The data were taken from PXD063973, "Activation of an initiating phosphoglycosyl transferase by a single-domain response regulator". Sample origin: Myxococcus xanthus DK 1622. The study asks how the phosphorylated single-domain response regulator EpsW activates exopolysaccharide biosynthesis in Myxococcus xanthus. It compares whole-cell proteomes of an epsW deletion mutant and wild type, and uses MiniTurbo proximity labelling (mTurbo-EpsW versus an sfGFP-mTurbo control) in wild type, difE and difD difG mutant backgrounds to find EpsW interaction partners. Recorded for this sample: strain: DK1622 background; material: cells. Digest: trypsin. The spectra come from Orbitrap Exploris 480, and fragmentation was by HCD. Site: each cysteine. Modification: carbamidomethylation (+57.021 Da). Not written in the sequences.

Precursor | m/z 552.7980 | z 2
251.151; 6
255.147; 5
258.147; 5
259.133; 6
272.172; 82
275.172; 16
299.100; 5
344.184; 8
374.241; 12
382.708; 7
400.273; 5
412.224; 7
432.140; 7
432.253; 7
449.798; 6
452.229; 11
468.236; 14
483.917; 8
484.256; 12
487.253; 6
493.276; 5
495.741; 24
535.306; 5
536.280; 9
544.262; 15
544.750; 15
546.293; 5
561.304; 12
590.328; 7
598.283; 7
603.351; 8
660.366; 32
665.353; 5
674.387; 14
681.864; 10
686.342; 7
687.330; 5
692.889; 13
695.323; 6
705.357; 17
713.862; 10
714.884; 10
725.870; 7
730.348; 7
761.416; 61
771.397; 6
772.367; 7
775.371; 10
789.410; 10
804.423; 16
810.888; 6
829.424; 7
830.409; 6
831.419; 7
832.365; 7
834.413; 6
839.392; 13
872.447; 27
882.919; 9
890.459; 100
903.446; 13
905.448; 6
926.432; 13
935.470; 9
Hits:
1. TLETGTQVAGK, 0.99
Mass error: -0.7 ppm; Bonds covered: 6 of 10; Source protein: Peptidase, M16 (Pitrilysin) family (MXAN_0792, Q1DE68); Position in protein: 396-406; Specificity: one end was not made by the enzyme
Fragment annotation: y3 at 275.17, y4 at 374.24, y6 at 603.35, y7 at 660.37, y8 at 761.42, y9 at 890.46, b3 at 344.18, y3-NH3 at 258.15, y9-H2O at 872.45, y10-H2O²⁺ at 493.28